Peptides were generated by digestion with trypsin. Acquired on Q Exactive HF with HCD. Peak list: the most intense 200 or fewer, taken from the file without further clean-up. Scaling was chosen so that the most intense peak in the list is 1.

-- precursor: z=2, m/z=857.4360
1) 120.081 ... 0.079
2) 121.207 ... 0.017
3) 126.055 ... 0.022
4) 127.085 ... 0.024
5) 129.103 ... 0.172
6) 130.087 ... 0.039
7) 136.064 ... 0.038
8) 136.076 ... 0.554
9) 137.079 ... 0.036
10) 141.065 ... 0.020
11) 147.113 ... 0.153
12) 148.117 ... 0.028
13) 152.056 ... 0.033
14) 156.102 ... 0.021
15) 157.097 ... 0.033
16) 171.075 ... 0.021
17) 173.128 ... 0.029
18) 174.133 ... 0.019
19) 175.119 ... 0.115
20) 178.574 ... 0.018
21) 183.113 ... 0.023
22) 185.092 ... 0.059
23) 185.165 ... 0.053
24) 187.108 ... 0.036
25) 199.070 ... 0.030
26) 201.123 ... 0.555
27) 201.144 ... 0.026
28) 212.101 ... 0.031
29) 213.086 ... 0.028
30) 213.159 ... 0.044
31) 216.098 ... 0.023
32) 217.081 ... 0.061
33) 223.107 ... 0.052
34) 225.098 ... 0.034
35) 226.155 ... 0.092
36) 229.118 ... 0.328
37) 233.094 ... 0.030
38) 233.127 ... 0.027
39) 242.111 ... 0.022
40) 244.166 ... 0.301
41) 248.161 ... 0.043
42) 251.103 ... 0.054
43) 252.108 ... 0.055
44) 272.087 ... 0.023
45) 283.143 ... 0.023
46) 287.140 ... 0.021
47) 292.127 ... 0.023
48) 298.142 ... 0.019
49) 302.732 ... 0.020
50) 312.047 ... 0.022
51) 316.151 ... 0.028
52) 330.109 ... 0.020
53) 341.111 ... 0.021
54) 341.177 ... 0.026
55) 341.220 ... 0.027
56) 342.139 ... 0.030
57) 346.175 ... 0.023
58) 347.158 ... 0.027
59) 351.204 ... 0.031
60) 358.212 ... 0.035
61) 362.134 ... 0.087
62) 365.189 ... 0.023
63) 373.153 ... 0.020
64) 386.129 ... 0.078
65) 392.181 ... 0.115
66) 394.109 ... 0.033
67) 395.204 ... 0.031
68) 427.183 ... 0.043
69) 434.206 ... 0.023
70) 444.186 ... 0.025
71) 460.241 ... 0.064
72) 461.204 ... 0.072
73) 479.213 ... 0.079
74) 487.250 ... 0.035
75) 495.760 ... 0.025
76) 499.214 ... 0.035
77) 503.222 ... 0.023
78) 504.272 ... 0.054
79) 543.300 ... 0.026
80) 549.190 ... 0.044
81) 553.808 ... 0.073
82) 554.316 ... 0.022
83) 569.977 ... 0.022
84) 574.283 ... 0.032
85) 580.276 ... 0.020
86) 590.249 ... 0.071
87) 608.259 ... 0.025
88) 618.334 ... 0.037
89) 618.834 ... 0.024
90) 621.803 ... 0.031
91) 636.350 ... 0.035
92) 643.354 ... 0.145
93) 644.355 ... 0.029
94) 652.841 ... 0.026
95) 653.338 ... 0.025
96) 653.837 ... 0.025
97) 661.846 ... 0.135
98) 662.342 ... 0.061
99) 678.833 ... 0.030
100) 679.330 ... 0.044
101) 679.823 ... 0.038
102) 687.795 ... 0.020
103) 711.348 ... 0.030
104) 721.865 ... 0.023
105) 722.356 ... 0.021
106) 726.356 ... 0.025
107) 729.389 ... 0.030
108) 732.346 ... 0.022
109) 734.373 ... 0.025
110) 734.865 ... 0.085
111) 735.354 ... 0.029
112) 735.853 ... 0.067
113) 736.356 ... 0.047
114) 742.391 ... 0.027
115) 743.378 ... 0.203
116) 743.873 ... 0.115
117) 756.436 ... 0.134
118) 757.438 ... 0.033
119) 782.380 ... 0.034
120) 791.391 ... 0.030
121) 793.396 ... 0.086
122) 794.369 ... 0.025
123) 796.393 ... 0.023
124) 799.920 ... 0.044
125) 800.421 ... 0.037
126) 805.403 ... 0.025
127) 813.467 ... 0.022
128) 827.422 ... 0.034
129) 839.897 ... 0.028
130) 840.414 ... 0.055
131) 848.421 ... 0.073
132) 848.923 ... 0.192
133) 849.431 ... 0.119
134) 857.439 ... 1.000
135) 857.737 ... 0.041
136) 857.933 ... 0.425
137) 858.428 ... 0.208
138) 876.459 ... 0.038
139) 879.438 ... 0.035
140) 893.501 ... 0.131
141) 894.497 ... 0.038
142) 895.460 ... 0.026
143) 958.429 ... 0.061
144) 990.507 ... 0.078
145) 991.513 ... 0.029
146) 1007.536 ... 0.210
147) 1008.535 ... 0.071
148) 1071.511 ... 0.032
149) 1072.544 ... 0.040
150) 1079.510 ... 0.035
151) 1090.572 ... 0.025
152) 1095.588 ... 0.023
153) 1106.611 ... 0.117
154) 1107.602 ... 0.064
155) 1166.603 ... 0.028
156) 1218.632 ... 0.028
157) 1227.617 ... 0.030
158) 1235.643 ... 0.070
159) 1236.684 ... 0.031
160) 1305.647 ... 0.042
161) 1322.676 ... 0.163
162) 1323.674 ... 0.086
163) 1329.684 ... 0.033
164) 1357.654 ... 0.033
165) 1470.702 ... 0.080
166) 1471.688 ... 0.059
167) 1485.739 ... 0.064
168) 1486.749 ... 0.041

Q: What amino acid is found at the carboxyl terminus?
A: Lysine, i.e. K.

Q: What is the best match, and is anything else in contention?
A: DIYSEVNHIRENPK [99%]

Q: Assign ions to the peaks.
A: 147.11 y1 | 244.17 y2 | 358.21 y3 | 487.25 y4 | 643.35 y5 | 756.44 y6 | 893.50 y7 | 1007.54 y8 | 504.27 y8++ | 1106.61 y9 | 553.81 y9++ | 1235.64 y10 | 618.33 y10++ | 1322.68 y11 | 661.85 y11++ | 1485.74 y12 | 743.38 y12++ | 799.92 y13++ | 229.12 b2 | 392.18 b3 | 479.21 b4 | 608.26 b5 | 958.43 b8 | 1071.51 b9 | 1227.62 b10 | 678.83 b11++ | 1470.70 b12 | 735.85 b12++ | 129.10 y1-H2O | 130.09 y1-NH3 | 226.16 y2-H2O | 341.18 y3-NH3 | 876.46 y7-NH3 | 990.51 y8-NH3 | 495.76 y8-NH3++ | 1218.63 y10-NH3 | 1305.65 y11-NH3 | 652.84 y11-H2O++ | 734.37 y12-H2O++ | 734.87 y12-NH3++ | 461.20 b4-H2O | 590.25 b5-H2O | 201.12 a2 | 848.42 precursor-H2O++ | 848.92 precursor-NH3++ | 857.44 precursor++ | 199.07 internal-SE-H2O | 212.10 internal-NP | 217.08 internal-SE | 223.11 internal-YS-CO | 233.09 internal-YS-H2O | 251.10 internal-YS | 252.11 internal-NH | 298.14 internal-SEV-H2O | 316.15 internal-SEV | 136.08 imm. Y | 137.08 imm. Y iso1 | 148.12 y1 iso1 | 618.83 y10++ iso1 | 644.36 y5 iso1 | 653.34 y11-H2O++ iso1 | 653.84 y11-H2O++ iso2 | 662.34 y11++ iso1 | 679.33 b11++ iso1 | 736.36 b12++ iso1 | 757.44 y6 iso1 | 800.42 y13++ iso1 | 849.43 precursor-NH3++ iso1 | 857.93 precursor++ iso1 | 858.43 precursor++ iso2 | 894.50 y7 iso1 | 991.51 y8-NH3 iso1 | 1008.54 y8 iso1 | 1323.67 y11 iso1 | 1486.75 y12 iso1

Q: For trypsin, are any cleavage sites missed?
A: 1, located after R10.

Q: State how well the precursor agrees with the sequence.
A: m/z (calc) = 857.4314; error = +5.4 ppm.